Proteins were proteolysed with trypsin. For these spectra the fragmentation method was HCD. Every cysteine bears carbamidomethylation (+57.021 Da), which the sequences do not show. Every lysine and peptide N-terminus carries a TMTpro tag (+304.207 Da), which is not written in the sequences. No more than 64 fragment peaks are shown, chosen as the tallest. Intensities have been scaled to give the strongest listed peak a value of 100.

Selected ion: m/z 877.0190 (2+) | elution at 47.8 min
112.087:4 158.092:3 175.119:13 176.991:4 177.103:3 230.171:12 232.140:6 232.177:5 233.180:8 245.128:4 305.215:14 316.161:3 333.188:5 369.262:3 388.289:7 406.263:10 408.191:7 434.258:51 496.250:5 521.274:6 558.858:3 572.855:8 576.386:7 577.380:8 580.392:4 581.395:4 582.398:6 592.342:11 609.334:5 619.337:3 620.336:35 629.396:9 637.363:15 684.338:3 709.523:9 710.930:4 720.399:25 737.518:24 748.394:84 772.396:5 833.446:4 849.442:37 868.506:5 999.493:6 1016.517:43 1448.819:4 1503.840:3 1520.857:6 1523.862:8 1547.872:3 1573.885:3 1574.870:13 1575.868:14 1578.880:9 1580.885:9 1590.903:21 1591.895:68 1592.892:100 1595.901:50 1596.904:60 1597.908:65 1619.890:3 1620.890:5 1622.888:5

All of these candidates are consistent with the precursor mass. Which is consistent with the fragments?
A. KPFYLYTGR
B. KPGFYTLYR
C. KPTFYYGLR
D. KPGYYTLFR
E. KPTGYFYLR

The answer is A, KPFYLYTGR. The b and y ion matches total 11 for A, 3 for B, 3 for C, 3 for D and 3 for E.

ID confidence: firm
Labelled peaks: y8 at 1016.517 | b1 at 737.518 | whole tag at 305.215 | y1 at 175.119 | a1 at 709.523 | b5²⁺ at 629.396 | b4²⁺ at 572.855 | y2 at 232.140 | y8-NH3 at 999.493 | y5 at 609.334 | y6 at 772.396 | parent-NH3²⁺ at 868.506 | y4 at 496.250 | y3 at 333.188 | R-NH3 immonium at 112.087 | b6²⁺ at 710.930 | y3-NH3 at 316.161 | y1-NH3 at 158.092